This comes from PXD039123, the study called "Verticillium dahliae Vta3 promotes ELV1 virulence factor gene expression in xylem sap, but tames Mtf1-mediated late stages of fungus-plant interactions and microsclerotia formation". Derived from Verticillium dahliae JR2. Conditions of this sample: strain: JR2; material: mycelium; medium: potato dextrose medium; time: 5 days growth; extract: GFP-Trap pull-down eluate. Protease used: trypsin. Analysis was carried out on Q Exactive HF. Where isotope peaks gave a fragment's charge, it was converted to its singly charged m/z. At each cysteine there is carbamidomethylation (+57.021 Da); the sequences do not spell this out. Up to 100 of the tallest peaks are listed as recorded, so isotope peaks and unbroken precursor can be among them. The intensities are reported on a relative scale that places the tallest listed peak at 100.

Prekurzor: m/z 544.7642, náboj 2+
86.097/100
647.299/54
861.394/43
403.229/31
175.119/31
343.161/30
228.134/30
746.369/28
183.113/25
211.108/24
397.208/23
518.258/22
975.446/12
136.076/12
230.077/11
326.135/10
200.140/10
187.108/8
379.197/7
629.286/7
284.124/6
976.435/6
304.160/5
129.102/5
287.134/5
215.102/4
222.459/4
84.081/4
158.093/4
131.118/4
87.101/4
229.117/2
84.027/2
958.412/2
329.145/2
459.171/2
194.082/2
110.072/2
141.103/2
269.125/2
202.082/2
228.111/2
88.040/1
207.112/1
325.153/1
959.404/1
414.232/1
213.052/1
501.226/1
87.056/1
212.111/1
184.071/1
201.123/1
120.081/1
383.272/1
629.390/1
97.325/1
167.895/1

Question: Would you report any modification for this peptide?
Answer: No, there is none to report.

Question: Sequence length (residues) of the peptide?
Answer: Residue count: 9.

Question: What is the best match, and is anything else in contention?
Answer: {"LNDVEDVER": 0.99}

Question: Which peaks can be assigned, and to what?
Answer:
  175.119 y1
  304.160 y2
  403.229 y3
  518.258 y4
  647.299 y5
  746.369 y6
  861.394 y7
  975.446 y8
  228.134 b2
  343.161 b3
  158.093 y1-NH3
  287.134 y2-NH3
  501.226 y4-NH3
  629.286 y5-H2O
  958.412 y8-NH3
  211.108 b2-NH3
  325.153 b3-H2O
  326.135 b3-NH3
  200.140 a2
  187.108 int. DV-CO
  201.123 int. VE-CO
  202.082 int. ND-CO
  215.102 int. DV
  229.117 int. VE
  230.077 int. ND
  329.145 int. NDV
  459.171 int. DVED
  86.097 imm. L/I
  87.056 imm. N
  88.040 imm. D
  87.101 imm. L/I 13C
  212.111 b2-NH3 13C

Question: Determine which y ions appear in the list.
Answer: y1, y2, y3, y4, y5, y6, y7 and y8.

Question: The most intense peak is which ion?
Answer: m/z 86.097 is imm. L/I: the immonium ion of leucine or isoleucine.